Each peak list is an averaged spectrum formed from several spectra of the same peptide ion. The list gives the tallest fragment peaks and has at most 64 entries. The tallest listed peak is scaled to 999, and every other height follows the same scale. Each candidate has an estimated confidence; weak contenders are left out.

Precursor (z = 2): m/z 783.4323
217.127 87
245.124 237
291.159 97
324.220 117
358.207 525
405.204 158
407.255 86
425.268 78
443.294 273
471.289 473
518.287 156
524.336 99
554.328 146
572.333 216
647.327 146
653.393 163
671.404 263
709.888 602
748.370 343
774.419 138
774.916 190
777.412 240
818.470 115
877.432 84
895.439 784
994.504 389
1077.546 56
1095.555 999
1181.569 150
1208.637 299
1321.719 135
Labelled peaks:
291.159: y3 +SGK
405.204: y4 +N
518.287: y5 +L
647.327: y6 +E
748.370: y7 +T
895.439: y8 +F
994.504: y9 +V
1095.555: y10 +T
1208.637: y11 +I
1321.719: y12 +L
709.888: y13++ +P
245.124: b2 +FP
358.207: b3 +L
471.289: b4 +I
572.333: b5 +T
671.404: b6 +V
818.470: b7 +F
877.432: y8-H2O
1077.546: y10-H2O
554.328: b5-H2O
653.393: b6-H2O
217.127: a2
443.294: a4
774.419: p-H2O++
774.916: p-NH3++
324.220: int PLI
425.268: int PLIT
524.336: int PLITV
Best candidate: FPLITVFTELNSGK [0.99]
Elemental formula: C74H116N16O21
Monoisotopic mass: 1564.8501 Da
Share of listed intensity explained: 94%
Bond coverage: 11 of 13
Order not fixed by the main ion series: S12-K14

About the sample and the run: Sample source (organism): Zea mays. Which fragmentation method? CID.